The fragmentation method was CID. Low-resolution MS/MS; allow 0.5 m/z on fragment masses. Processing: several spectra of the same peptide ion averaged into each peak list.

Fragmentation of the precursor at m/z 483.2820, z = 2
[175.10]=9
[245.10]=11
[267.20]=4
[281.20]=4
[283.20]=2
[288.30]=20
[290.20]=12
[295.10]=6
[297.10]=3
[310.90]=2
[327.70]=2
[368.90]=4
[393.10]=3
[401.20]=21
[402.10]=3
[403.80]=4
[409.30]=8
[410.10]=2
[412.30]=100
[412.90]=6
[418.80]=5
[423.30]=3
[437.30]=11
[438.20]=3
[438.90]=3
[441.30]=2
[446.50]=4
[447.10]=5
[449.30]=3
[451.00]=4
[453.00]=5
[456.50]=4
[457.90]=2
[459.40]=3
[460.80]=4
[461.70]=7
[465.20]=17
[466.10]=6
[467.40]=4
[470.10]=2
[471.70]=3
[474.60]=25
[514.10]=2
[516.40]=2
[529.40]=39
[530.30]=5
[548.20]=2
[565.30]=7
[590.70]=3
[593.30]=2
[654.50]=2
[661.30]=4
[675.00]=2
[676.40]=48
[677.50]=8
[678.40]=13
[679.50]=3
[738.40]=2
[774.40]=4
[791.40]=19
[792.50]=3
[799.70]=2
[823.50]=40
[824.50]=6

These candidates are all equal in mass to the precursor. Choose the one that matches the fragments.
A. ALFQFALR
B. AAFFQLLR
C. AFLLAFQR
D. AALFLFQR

Option B: AAFFQLLR. The number of matched b and y ions is 4 for A, 12 for B, 3 for C and 5 for D.

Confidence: 99%
Marked peaks:
412.30,y6 2+
676.40,y5
823.50,y6
529.40,y4
474.60,prec-H2O 2+
401.20,y3
288.30,y2
791.40,b7
678.40,b6
290.20,b3
437.30,b4
175.10,y1
677.50,y5 isotope
565.30,b5
824.50,y6 isotope
530.30,y4 isotope
774.40,b7-NH3
661.30,b6-NH3
438.20,b4 isotope
679.50,b6 isotope
792.50,b7 isotope
402.10,y3 isotope
548.20,b5-NH3